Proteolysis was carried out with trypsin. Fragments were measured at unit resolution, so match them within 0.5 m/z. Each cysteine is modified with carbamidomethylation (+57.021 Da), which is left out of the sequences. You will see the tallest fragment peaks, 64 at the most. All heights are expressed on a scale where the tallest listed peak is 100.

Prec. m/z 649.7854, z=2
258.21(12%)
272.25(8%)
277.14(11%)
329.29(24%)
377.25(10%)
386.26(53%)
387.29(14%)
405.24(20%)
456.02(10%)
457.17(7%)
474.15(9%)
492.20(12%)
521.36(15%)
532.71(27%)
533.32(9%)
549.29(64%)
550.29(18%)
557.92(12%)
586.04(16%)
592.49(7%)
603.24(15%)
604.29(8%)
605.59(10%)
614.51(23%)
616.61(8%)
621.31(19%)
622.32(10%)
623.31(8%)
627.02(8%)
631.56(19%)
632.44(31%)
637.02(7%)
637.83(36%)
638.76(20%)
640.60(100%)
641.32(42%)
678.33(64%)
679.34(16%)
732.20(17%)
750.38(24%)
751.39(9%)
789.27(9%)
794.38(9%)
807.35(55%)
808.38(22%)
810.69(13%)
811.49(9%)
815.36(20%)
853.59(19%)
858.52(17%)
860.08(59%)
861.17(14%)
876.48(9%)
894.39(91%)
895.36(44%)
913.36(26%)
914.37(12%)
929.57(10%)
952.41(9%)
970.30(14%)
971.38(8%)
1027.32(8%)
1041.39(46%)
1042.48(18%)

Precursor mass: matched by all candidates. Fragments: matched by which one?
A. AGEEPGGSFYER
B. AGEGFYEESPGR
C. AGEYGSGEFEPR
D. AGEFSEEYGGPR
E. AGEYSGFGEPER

D, AGEFSEEYGGPR. How many b and y ions match? 8 for A, 7 for B, 9 for C, 19 for D and 5 for E.

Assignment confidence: confident, 99%
Peak identities: 272.25 = y2; 329.29 = y3; 386.26 = y4; 549.29 = y5; 678.33 = y6; 807.35 = y7; 894.39 = y8; 1041.39 = y9; 521.36 = y9^2+; 614.51 = y11^2+; 258.21 = b3; 405.24 = b4; 492.20 = b5; 621.31 = b6; 750.38 = b7; 913.36 = b8; 970.30 = b9; 1027.32 = b10; 474.15 = b5-H2O; 603.24 = b6-H2O; 732.20 = b7-H2O; 952.41 = b9-H2O; 377.25 = a4; 640.60 = p-H2O^2+; 387.29 = y4 iso1; 550.29 = y5 iso1; 604.29 = b6-H2O iso1; 622.32 = b6 iso1; 679.34 = y6 iso1; 751.39 = b7 iso1; 808.38 = y7 iso1; 895.36 = y8 iso1; 914.37 = b8 iso1; 971.38 = b9 iso1; 1042.48 = y9 iso1